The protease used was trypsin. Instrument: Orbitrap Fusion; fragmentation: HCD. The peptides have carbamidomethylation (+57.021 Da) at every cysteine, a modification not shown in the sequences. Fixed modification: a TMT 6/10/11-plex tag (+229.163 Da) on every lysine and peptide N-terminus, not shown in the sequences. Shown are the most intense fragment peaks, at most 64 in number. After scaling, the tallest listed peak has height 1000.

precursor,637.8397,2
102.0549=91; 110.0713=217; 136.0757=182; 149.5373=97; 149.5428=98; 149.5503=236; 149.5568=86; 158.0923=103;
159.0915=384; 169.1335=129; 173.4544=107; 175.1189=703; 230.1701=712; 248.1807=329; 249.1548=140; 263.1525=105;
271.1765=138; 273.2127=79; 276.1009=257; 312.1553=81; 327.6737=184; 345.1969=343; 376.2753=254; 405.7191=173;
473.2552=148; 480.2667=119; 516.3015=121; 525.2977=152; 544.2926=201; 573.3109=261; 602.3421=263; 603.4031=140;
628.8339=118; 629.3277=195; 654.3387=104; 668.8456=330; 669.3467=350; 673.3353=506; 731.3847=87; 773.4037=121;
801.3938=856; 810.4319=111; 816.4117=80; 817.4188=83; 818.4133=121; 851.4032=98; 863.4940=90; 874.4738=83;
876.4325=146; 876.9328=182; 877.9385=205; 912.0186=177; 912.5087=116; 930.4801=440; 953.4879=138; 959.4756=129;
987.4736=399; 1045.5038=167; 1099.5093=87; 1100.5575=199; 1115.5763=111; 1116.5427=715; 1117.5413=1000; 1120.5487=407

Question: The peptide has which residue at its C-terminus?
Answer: Arginine, symbol R.

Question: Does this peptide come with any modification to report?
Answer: No, there is none to report.

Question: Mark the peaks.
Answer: y1 = 175.1189 | y4 = 602.3421 | y5 = 731.3847 | y7 = 930.4801 | b1 = 345.1969 | b2 = 473.2552 | b3 = 544.2926 | b4 = 673.3353 | b5 = 801.3938 | b6 = 987.4736 | b7 = 1100.5575 | y1-NH3 = 158.0923 | y2-NH3 = 271.1765 | a3 = 516.3015 | a5 = 773.4037 | a6 = 959.4756 | p-H2O 2+ = 628.8339 | p-NH3 2+ = 629.3277 | imm. E = 102.0549 | imm. W = 159.0915 | cleaved tag = 230.1701

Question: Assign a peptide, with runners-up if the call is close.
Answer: DQAEQWLR 99%

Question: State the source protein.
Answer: Actin filament-associated protein 1-like 2 (AFAP1L2, Q8N4X5), residues 257 to 264.